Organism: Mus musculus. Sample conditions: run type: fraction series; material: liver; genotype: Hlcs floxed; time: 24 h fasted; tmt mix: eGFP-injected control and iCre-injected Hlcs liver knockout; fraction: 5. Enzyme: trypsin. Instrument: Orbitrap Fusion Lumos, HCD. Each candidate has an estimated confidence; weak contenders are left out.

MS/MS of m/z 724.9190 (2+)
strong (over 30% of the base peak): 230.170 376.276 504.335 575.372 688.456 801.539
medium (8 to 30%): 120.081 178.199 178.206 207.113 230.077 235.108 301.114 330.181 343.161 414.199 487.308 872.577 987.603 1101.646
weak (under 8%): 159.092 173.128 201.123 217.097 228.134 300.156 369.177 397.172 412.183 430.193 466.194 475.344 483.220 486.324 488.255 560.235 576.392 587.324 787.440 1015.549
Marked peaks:
- y1, 376.276
- y2, 504.335
- y3, 575.372
- y4, 688.456
- y5, 801.539
- y6, 872.577
- y7, 987.603
- y8, 1101.646
- b2, 235.108
- y2-H2O, 486.324
- y2-NH3, 487.308
- b2-H2O, 217.097
- b3-H2O, 330.181
- b5-NH3, 560.235
- a2, 207.113
- SL-CO internal, 173.128
- SL internal, 201.123
- LN internal, 228.134
- ND internal, 230.077
- DAL internal, 300.156
- NDA internal, 301.114
- LND internal, 343.161
- LNDA internal, 414.199
- SLND internal, 430.193
- imm(F), 120.081
- cleaved tag, 230.170
Best hit: FSLNDALLAQK[+229.1629] (prob. 99%)
PTMs: a TMT 6/10/11-plex tag on K11; Mass error: -0.2 ppm; Share of listed intensity explained: 87%; Cleavages seen: 9 of 10; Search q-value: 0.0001